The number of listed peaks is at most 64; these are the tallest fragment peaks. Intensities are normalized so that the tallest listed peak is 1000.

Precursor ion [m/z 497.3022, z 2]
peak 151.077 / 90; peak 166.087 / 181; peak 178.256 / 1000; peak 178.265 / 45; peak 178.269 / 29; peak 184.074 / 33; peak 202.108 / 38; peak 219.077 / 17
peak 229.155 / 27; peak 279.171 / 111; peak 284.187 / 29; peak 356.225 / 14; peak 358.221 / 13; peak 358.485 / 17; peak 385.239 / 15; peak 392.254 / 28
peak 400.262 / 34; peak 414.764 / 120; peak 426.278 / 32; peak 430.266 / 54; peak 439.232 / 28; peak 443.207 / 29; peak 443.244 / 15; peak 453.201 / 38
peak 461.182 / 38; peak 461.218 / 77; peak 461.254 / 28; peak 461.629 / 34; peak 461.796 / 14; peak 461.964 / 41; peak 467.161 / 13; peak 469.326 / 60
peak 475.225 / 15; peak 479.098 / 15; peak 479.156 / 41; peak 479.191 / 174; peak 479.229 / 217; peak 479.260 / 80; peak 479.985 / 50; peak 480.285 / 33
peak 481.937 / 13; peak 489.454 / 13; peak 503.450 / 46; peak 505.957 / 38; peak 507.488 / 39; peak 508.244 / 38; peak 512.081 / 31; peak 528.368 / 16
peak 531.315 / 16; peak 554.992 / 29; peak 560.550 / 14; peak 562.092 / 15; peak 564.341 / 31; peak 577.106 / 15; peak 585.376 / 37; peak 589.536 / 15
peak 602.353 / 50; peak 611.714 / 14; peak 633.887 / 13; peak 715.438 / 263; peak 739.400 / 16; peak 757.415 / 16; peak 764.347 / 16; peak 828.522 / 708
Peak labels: 828.522 (b8); 715.438 (b7); 166.087 (y1); 414.764 (b8 2+); 279.171 (y2); 430.266 (b4); 602.353 (b6); 564.341 (y5); 392.254 (y3); 531.315 (b5); 358.221 (b7 2+)
What it could be: {"KSTITALLF": "near certain"}
Calculated mass: 992.5906 Da | Cleavages seen: 5 of 8 | Organism: Homo sapiens | Precursor neutral mass: 992.590 Da

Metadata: Sampled organism(s): Homo sapiens. Experimental condition: material: brain tumor tissue; clinical group: medulloblastoma; extract: HLA class I immunoprecipitation (W6/32). Note that the peptides were measured with no protease digestion. The mass spectrometer used was Orbitrap Fusion Lumos, with CID as the fragmentation method.